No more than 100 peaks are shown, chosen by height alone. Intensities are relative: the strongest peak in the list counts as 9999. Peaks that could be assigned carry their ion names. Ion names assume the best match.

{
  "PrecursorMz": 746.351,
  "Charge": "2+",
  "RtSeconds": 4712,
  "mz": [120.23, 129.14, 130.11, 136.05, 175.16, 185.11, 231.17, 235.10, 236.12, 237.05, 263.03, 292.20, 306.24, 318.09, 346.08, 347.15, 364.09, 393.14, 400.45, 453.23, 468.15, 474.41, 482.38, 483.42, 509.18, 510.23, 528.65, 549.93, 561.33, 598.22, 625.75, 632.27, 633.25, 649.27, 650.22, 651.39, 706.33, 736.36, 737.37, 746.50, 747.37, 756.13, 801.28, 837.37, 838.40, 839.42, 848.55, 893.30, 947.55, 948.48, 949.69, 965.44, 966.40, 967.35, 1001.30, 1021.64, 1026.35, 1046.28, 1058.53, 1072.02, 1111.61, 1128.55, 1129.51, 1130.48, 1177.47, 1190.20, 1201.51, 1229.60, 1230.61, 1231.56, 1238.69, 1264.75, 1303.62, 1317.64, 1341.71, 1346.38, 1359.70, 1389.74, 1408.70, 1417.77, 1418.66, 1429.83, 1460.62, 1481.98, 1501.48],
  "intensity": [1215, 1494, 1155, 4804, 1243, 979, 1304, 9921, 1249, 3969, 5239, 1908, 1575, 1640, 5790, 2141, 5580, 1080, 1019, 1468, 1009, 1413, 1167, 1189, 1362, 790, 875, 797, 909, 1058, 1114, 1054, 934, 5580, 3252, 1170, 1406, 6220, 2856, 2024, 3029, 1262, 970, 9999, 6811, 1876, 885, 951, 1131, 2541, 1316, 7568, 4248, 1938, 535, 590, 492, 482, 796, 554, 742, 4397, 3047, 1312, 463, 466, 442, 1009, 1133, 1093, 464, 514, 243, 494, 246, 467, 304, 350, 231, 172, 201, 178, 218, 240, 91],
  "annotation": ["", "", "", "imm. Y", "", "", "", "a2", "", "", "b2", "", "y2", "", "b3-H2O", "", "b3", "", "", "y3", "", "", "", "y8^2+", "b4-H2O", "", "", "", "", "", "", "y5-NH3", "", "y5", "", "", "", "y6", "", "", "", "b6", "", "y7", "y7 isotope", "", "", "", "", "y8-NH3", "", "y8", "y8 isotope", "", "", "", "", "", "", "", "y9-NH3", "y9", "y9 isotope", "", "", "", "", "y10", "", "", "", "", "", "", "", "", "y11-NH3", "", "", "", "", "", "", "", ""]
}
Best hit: DFTYQTSPVFRM (confident, 99%)
Elemental formula: C68H98N16O20S; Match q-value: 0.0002; Measured neutral mass: 1490.687 Da; Order not fixed by the main ion series: D1-F2, P8-V9, R11-M12

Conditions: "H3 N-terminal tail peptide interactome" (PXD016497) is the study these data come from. Taxonomy: Xenopus laevis. Sample details: material: egg extract; extract: biotinylated H3.3 N-terminal tail peptide pull-down, streptavidin beads. Protease used: trypsin. Instrument = Orbitrap Fusion; fragmentation = HCD. Low-resolution MS/MS; allow 0.5 m/z on fragment masses.